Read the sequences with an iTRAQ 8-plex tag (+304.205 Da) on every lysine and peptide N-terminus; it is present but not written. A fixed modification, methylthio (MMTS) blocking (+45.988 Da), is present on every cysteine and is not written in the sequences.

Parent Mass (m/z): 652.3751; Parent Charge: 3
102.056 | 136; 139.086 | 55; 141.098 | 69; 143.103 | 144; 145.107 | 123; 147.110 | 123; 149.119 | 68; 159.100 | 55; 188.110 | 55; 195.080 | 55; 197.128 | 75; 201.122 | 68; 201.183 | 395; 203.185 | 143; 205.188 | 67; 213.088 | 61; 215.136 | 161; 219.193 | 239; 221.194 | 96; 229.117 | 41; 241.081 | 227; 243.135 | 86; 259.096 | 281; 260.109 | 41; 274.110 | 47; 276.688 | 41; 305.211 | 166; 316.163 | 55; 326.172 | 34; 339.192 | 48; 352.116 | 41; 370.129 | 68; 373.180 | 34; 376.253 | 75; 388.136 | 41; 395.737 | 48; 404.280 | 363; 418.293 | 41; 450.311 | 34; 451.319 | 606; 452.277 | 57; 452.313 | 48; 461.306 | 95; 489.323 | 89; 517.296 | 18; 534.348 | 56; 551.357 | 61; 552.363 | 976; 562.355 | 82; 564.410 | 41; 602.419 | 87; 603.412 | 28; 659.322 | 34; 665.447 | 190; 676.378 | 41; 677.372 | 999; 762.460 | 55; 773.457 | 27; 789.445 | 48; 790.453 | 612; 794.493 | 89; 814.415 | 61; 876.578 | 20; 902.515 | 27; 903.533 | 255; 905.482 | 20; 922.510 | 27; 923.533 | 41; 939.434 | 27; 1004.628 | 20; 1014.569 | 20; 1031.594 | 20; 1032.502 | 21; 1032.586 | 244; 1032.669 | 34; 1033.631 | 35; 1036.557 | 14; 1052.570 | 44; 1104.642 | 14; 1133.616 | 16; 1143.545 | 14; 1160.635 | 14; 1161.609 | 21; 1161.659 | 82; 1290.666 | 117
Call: VGTDLLEEEITK (confidence 0.99)
Formula: C72[13C]14H147N19[15N]2O29 | Error: -2.5 ppm | Intensity explained: 57% | Bond coverage: 11 of 11 | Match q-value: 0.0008 | Protein match: Elongation factor 1-delta (EEF1D, P29692) | Protein positions: 254-265 | Species: Homo sapiens | Precursor neutral mass: 1954.103 Da
Labelled peaks: 102.056 (immonium E) | 201.122 (internal-DL-CO) | 229.117 (internal-DL) | 243.135 (internal-LE) | 276.688 (y2^2) | 305.211 (cleaved tag) | 388.136 (internal-EEE) | 404.280 (b1) | 451.319 (y1) | 461.306 (b2) | 534.348 (a3) | 552.363 (y2) | 562.355 (b3) | 665.447 (y3) | 677.372 (b4) | 762.460 (a5) | 790.453 (b5) | 794.493 (y4) | 903.533 (b6) | 923.533 (y5) | 1014.569 (b7-H2O) | 1032.586 (b7) | 1052.570 (y6) | 1161.609 (b8) | 1290.666 (b9)

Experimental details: Taxon: Homo sapiens. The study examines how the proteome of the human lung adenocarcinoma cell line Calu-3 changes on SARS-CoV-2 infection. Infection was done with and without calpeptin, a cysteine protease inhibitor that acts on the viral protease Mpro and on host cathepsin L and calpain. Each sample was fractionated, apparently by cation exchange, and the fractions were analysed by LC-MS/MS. The sample: strain: Calu-3; material: cells. Digestion protease: trypsin. Acquired on TripleTOF 5600.